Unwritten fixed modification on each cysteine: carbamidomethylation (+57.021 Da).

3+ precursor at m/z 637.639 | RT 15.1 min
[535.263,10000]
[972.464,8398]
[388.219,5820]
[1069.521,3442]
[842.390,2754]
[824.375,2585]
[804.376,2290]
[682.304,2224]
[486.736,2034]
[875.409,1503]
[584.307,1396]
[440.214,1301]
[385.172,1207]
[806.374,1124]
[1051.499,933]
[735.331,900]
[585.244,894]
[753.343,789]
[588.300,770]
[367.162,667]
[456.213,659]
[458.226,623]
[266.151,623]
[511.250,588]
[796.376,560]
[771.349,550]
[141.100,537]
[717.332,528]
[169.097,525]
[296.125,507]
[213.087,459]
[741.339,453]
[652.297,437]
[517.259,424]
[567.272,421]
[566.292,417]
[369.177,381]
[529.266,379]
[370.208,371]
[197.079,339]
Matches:
  EEKAPDTAPPASEAEPGSK	99%
Modifications: none
Identified fragments: 388.22: y4, 517.26: y5, 588.30: y6, 804.38: y8, 875.41: y9, 972.46: y10, 486.74: y10^2, 1069.52: y11, 535.26: y11^2, 458.23: b4, 771.35: b7, 842.39: b8, 370.21: y4-18, 1051.50: y11-18, 369.18: b3-18, 440.21: b4-18, 652.30: b6-18, 753.34: b7-18, 824.38: b8-18, 169.10: int AP, 213.09: int PD, 266.15: int APP, 385.17: int APDT, 456.21: int PASEA

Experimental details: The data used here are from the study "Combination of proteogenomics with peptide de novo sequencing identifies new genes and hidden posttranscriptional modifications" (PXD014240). Sample from Sordaria macrospora. Conditions of this sample: strain: R19027 (wild type); genotype: wild type; genome: PRJNA391581; material: mycelium; time: 7 days; medium: BMM liquid medium; method: trypsin digestion, pH 8. The protease here was trypsin.